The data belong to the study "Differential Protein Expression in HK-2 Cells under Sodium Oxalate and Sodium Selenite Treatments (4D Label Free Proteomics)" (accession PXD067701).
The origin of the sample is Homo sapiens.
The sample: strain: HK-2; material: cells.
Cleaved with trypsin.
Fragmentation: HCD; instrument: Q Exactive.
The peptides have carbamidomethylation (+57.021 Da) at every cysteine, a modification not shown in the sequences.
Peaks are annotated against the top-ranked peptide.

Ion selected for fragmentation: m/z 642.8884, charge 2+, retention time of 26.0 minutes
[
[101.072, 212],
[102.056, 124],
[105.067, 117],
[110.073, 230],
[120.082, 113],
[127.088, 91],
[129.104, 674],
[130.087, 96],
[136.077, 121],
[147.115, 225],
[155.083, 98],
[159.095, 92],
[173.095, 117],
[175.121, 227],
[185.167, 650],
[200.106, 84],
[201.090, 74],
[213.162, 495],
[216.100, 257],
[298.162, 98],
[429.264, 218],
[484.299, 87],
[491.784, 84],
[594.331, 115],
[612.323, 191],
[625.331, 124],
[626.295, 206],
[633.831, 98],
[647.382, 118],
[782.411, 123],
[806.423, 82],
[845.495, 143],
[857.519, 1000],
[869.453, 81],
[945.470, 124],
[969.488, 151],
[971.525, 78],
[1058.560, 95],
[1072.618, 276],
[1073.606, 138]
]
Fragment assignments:
y1 +K: 147.12
y6: 647.38
y8 +PL: 857.52
y8 2+: 429.26
y10 +SQ: 1072.62
b2 +VL: 213.16
y1-H2O: 129.10
y1-NH3: 130.09
a2: 185.17
immonium Q: 101.07
Proposed peptides:
- VLSQPLTQATVK (confidence 75%)
Precursor neutral mass: 1283.762 Da